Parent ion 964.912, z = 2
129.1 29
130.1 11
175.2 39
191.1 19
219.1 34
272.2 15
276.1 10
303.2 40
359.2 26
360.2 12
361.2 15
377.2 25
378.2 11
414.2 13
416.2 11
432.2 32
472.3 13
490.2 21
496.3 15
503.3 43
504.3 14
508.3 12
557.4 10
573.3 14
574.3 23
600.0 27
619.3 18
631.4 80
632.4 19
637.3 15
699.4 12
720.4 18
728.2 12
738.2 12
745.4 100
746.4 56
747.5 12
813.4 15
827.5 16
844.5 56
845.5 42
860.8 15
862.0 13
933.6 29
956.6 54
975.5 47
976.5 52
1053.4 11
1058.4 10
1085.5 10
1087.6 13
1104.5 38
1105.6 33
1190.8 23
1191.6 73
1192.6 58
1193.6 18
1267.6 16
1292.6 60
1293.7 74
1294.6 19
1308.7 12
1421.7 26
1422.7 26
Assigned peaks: 175.2 is y1 +R | 303.2 is y2 +Q | 432.2 is y3 +E | 503.3 is y4 +A | 574.3 is y5 +A | 631.4 is y6 +G | 745.4 is y7 +N | 844.5 is y8 +V | 975.5 is y9 +M | 1104.5 is y10 +E | 1191.6 is y11 +S | 1292.6 is y12 +T | 1421.7 is y13 +E | 219.1 is b2 +M[Oxidation]A | 276.1 is b3 +G | 377.2 is b4 +T | 508.3 is b5 +M | 637.3 is b6 +E | 738.2 is b7 +T | 1085.5 is b10 +SEM | 414.2 is y3-H2O | 557.4 is y5-NH3 | 1087.6 is y10-NH3 | 359.2 is b4-H2O | 490.2 is b5-H2O | 619.3 is b6-H2O | 720.4 is b7-H2O | 191.1 is a2 | 827.5 is y15^2+ or y8-NH3 | 504.3 is y4 13C | 632.4 is y6 13C | 746.4 is y7 13C | 1105.6 is y10 13C | 1192.6 is y11 13C | 1422.7 is y13 13C
Best match: M[Oxidation]AGTMETSEMVNGAAEQR (prob. 99%)
Theoretical neutral mass: 1927.8074 Da
Cleavages seen: 16 of 17
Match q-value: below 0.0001
Protein's organism: Mus musculus
Order taken from the database: M1-A2

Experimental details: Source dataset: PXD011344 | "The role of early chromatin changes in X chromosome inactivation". This one is from Mus musculus. Sample conditions: strain: TX1072 female embryonic stem cell line or derived clone; material: embryonic stem cell nuclear extract; extract: anti-FLAG immunoprecipitation, on-bead digest. Peptides were produced with trypsin as the protease. Measured on Orbitrap Fusion (HCD). Low-resolution MS/MS; allow 0.5 m/z on fragment masses.